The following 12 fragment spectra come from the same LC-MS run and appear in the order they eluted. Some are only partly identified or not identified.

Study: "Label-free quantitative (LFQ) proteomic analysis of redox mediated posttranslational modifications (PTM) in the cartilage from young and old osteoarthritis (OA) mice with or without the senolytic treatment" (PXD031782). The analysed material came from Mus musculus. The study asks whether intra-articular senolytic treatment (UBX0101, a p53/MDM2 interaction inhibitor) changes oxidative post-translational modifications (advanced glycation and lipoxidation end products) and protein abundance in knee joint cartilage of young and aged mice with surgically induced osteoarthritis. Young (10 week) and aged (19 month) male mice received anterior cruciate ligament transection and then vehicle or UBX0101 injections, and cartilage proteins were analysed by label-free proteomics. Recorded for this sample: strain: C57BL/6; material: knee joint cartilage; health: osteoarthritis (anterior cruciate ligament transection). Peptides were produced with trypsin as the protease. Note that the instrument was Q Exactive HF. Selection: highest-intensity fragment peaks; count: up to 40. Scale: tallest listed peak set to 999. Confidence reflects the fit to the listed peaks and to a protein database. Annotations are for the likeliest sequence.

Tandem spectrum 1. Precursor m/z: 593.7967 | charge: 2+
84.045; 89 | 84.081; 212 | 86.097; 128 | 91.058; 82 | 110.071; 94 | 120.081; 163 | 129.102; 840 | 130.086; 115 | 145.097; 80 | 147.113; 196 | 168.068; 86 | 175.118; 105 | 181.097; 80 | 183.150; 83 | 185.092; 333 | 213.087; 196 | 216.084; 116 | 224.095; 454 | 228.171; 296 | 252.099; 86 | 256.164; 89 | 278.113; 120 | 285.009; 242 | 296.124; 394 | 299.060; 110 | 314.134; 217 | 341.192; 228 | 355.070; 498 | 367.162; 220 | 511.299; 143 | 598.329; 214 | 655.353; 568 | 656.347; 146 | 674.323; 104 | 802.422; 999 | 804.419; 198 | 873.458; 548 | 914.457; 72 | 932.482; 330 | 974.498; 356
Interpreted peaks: y1 (147.113), y2 (341.192), y4 (511.299), y5 (598.329), y6 (655.353), y7 (802.422), y8 (873.458), y9 (974.498), b2 (213.087), b3 (314.134), y1-18 (129.102), y1-17 (130.086), b3-18 (296.124), b4-18 (367.162), a2 (185.092), imm. K-17 (84.081), imm. L/I (86.097), imm. H (110.071), imm. F (120.081)
Proposed peptide: DPTAFGSGIH(cam)K
How sure: fairly high
Runners-up: none close
Calculated monoisotopic mass: 1185.5778 Da
Protein's organism: Mus musculus
Neutral mass: 1185.579 Da
Residues whose order the peaks leave open: D1-P2, G8-I9

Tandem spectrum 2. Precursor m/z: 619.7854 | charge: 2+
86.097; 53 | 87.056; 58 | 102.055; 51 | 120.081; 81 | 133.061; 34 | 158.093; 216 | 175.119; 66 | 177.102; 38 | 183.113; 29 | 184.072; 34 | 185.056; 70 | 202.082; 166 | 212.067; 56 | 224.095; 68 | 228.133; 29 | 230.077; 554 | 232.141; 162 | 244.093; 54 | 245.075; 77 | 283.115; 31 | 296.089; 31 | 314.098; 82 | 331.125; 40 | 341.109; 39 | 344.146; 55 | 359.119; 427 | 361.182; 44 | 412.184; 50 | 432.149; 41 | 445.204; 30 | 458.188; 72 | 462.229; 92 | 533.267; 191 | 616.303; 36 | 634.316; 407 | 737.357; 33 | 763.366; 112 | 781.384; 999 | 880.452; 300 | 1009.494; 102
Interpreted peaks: y1 (175.119), y2 (232.141), y3 (361.182), y4 (462.229), y5 (533.267), y6 (634.316), y7 (781.384), y8 (880.452), y9 (1009.494), b2 (230.077), b3 (359.119), b4 (458.188), y1-17 (158.093), y4-17 (445.204), y6-18 (616.303), y7-18 (763.366), b2-18 (212.067), b3-18 (341.109), a1 (87.056), a2 (202.082), a3 (331.125), internal DE (245.075), internal DEV (344.146), imm. E (102.055), imm. F (120.081)
Proposed peptide: (cam)-GDEVFTATEGR
How sure: medium
Runners-up: none close
Neutral mass: 1237.556 Da

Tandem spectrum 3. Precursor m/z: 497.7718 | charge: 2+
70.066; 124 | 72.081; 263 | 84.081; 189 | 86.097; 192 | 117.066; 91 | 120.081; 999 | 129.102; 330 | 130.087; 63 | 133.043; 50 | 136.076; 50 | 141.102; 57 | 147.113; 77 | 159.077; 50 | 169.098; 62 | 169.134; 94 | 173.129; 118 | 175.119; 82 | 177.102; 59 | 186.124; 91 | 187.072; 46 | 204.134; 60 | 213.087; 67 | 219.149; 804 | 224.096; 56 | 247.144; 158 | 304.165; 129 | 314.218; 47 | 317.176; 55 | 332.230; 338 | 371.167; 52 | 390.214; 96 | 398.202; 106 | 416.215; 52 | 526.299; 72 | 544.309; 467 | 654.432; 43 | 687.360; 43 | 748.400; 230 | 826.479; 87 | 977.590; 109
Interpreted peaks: y1 (147.113), y2 (332.230), y4 (544.309), y6 (748.400), b2 (247.144), b3 (304.165), y1-18 (129.102), y1-17 (130.087), y2-18 (314.218), y4-18 (526.299), a2 (219.149), internal PD (213.087), internal PDK(cam) (398.202), imm. P (70.066), imm. V (72.081), imm. K-17 (84.081), imm. F (120.081)
Proposed peptide: FVGFPDK(cam)K
How sure: medium
Runners-up: none close
Neutral mass: 993.529 Da

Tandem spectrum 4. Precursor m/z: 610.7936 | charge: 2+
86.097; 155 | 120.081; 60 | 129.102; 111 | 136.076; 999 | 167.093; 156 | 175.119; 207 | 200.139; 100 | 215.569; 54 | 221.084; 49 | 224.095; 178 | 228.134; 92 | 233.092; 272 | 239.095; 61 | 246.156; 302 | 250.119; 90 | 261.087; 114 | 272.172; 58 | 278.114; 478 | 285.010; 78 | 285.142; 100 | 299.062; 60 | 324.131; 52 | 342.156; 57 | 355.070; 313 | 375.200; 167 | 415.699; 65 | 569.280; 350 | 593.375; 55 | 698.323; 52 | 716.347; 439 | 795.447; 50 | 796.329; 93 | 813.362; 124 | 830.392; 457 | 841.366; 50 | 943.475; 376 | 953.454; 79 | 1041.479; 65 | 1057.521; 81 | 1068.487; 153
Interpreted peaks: y1 (175.119), y2 (246.156), y3 (375.200), y4 (569.280), y4(2+) (285.142), y5 (716.347), y6 (830.392), y6(2+) (415.699), y7 (943.475), y8 (1057.521), b2 (278.114), y6-17 (813.362), b2-17 (261.087), a2 (250.119), internal NL-28 (200.139), internal NL (228.134), internal H(cam)E (324.131), internal FH(cam) (342.156), imm. L/I (86.097), imm. F (120.081), imm. Y (136.076)
Proposed peptide: YNLNFH(cam)EAR
How sure: medium
Runners-up: none close
Neutral mass: 1219.573 Da

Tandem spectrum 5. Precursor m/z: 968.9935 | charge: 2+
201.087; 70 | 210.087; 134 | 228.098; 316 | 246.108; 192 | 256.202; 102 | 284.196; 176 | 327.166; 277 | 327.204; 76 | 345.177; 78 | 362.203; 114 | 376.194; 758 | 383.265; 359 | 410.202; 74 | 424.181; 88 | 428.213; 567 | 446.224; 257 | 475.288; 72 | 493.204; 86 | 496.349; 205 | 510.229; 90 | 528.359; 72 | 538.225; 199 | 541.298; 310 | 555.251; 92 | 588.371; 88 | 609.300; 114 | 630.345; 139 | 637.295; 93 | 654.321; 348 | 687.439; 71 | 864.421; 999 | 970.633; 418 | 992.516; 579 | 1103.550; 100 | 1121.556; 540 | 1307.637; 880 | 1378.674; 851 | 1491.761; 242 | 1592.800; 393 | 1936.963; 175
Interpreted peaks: y4 (376.194), y8 (864.421), y9 (992.516), y10 (1121.556), y11 (1307.637), y11(2+) (654.321), y12 (1378.674), y13 (1491.761), y14 (1592.800), b2 (246.108), b3 (345.177), b4 (446.224), b6 (630.345), y10-18 (1103.550), b2-18 (228.098), b3-18 (327.166), b4-18 (428.213), b5-18 (541.298), p (1936.963)
Proposed peptide: (cam)-STVTLAWEKPLYDGGSR
How sure: low
Runners-up: none close
Neutral mass: 1935.972 Da

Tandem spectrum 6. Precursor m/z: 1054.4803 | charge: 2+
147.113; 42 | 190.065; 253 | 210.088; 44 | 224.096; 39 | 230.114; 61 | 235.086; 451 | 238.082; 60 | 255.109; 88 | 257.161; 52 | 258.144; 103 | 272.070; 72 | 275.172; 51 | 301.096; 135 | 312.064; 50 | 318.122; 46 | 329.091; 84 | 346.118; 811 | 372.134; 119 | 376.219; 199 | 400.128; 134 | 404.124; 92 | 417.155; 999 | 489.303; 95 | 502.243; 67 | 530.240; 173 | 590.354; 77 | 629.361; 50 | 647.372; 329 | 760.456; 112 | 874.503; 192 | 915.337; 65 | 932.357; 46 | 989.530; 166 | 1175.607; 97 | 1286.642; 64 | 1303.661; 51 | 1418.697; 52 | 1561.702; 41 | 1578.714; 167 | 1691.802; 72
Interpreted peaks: y1 (147.113), y2 (275.172), y3 (376.219), y4 (489.303), y5 (590.354), y6 (647.372), y7 (760.456), y8 (874.503), y9 (989.530), y10 (1175.607), y11 (1303.661), y12 (1418.697), y13 (1578.714), y14 (1691.802), b2 (346.118), b3 (417.155), b4 (530.240), y2-18 (257.161), y2-17 (258.144), y6-18 (629.361), y11-17 (1286.642), y13-17 (1561.702), b2-17 (329.091), b3-17 (400.128), b7-18 (915.337), a1 (190.065), a2 (318.122), a4 (502.243), internal TQ (230.114), internal C(cam)DQ (404.124)
Proposed peptide: (cam)-C(cam)QAIC(cam)DQWDNLGTLTQK
How sure: medium
Runners-up: none close
Neutral mass: 2106.946 Da

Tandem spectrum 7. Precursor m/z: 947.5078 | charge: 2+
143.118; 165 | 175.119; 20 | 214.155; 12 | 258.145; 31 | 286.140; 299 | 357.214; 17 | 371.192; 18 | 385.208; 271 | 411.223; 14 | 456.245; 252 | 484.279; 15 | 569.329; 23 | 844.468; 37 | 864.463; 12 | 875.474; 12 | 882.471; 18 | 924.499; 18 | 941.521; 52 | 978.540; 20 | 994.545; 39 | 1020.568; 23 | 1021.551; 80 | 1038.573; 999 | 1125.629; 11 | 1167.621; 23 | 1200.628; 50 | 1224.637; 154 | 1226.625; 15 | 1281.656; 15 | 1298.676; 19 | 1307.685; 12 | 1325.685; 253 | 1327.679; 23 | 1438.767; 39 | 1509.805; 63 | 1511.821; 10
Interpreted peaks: y1 (175.119), y7 (844.468), y8 (941.521), y9 (1038.573), y10 (1167.621), y11 (1224.637), y12 (1325.685), y13 (1438.767), y14 (1509.805), b2 (286.140), b3 (385.208), b4 (456.245), b5 (569.329), y8-17 (924.499), y9-18 (1020.568), y9-17 (1021.551), y12-18 (1307.685), a1 (143.118), a2 (258.145), a3 (357.214), internal PTAT (371.192)
Proposed peptide: (cam)-LDVAITGEPPPTATWLR
How sure: medium
Runners-up: none close
Neutral mass: 1893.001 Da

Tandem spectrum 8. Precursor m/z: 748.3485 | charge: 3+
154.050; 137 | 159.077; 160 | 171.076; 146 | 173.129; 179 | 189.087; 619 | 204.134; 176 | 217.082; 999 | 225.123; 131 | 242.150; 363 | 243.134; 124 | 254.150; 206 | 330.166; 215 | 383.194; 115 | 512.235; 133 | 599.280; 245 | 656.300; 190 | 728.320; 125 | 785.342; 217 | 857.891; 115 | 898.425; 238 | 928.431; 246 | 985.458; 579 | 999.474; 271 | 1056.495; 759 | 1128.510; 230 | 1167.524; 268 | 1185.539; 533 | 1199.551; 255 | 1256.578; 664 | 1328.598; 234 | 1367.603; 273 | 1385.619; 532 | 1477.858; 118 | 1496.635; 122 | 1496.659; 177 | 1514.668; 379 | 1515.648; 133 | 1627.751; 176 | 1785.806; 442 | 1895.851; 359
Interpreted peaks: y2 (204.134), y5 (656.300), y6 (785.342), y7 (898.425), y8 (985.458), y9 (1056.495), y10 (1185.539), y11 (1256.578), y12 (1385.619), y13 (1514.668), y14 (1627.751), y15(2+) (857.891), y16 (1785.806), b2 (217.082), b3 (330.166), y10-18 (1167.524), y12-18 (1367.603), y13-18 (1496.659), y17-18 (1895.851), b5-17 (512.235), a2 (189.087), internal AS (159.077), internal EL-18 (225.123), internal LQ (242.150), internal EL (243.134)
Proposed peptide: SELQASLEEAEASLEH(cam)EEGK
How sure: low
Runners-up: SELQASLEEAEASLEHE(cam)EGK - very low; SELQASLEEAEASLEHEE(cam)GK - very low; SELQASLEEAEASLE(cam)HEEGK - very low
Neutral mass: 2242.024 Da

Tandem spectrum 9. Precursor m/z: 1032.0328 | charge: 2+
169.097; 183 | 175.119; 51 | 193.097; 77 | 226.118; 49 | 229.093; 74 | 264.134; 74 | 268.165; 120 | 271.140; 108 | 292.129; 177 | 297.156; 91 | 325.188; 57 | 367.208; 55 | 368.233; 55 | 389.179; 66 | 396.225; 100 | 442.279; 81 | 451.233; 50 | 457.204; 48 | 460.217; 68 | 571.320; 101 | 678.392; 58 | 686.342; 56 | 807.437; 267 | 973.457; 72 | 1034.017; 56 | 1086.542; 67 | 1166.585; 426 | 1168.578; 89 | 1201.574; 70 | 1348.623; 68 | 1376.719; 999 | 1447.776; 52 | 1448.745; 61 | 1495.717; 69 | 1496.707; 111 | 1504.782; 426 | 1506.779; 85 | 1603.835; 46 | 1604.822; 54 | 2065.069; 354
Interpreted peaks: y1 (175.119), y5 (678.392), y6 (807.437), y9 (1166.585), y11 (1376.719), y13 (1504.782), y14 (1603.835), b2 (292.129), b3 (389.179), b4 (460.217), a2 (264.134), internal PA (169.097), internal GAP (226.118), internal PAV (268.165), internal PAVG (325.188), internal PAVGA (396.225)
Proposed peptide: (cam)-AYPAVGAPIPFDEILYNR
How sure: medium
Runners-up: none close
Neutral mass: 2062.051 Da

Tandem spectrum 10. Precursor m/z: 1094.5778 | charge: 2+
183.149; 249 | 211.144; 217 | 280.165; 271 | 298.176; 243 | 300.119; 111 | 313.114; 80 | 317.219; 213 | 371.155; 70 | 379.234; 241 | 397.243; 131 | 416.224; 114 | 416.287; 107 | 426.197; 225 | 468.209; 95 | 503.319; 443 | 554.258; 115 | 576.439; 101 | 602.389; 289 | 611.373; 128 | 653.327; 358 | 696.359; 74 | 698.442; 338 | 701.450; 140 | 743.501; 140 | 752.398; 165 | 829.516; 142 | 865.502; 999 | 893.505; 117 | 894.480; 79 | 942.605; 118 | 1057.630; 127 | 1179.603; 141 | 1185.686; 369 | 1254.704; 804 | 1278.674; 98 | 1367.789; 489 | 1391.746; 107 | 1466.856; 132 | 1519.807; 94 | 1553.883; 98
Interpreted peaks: -
Proposed peptide: unassigned
Neutral mass: 2187.141 Da

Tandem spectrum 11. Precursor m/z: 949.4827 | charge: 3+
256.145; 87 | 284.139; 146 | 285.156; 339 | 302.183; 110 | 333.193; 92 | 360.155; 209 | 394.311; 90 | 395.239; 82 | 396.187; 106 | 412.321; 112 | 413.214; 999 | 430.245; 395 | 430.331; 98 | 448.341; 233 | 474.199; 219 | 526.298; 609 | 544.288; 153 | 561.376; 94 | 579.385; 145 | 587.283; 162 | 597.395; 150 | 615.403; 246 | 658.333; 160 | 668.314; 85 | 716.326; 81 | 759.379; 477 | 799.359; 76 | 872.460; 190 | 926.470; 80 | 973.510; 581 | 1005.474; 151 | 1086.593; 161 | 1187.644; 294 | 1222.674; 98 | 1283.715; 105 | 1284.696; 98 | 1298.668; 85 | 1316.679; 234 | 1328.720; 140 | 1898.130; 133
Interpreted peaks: y2 (333.193), y3 (430.245), y4 (544.288), y5 (658.333), y6 (759.379), y7 (872.460), y8 (973.510), y9 (1086.593), y10 (1187.644), y11 (1316.679), b2 (285.156), b3 (413.214), b4 (526.298), y11-18 (1298.668), b3-17 (396.187), b8-18 (926.470), internal PW-28 (256.145), internal PW (284.139), internal PFD (360.155), internal PFDN (474.199), internal PFDNL (587.283), internal PFDNLE (716.326)
Proposed peptide: (cam)-LNQLPSSFPFDNLETLTLTNNPWK
How sure: medium
Runners-up: none close
Neutral mass: 2845.426 Da

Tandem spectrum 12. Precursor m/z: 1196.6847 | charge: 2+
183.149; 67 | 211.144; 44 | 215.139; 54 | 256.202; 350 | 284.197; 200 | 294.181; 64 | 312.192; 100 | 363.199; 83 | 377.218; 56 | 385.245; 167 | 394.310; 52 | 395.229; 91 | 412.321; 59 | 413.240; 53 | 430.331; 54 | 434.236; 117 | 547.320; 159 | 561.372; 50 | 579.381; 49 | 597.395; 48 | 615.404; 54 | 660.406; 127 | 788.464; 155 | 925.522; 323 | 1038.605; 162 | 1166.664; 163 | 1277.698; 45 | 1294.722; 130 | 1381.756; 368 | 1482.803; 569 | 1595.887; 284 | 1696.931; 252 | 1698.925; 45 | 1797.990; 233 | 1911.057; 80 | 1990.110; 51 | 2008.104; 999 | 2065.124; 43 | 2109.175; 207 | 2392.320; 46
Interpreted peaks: y3 (363.199), y4 (434.236), y5 (547.320), y6 (660.406), y7 (788.464), y8 (925.522), y9 (1038.605), y10 (1166.664), y11 (1294.722), y12 (1381.756), y13 (1482.803), y14 (1595.887), y15 (1696.931), y16 (1797.990), y17 (1911.057), y18 (2008.104), y19 (2109.175), b2 (284.197), b3 (385.245), y11-17 (1277.698), y18-18 (1990.110), a2 (256.202), internal PI-28 (183.149), internal PI (211.144), internal LT (215.139), internal LTP-18 (294.181), internal LTP (312.192), internal TPIT (413.240)
Proposed peptide: (cam)-LLTPITTLTSQQIHQILASTR
How sure: medium
Runners-up: none close
Neutral mass: 2391.355 Da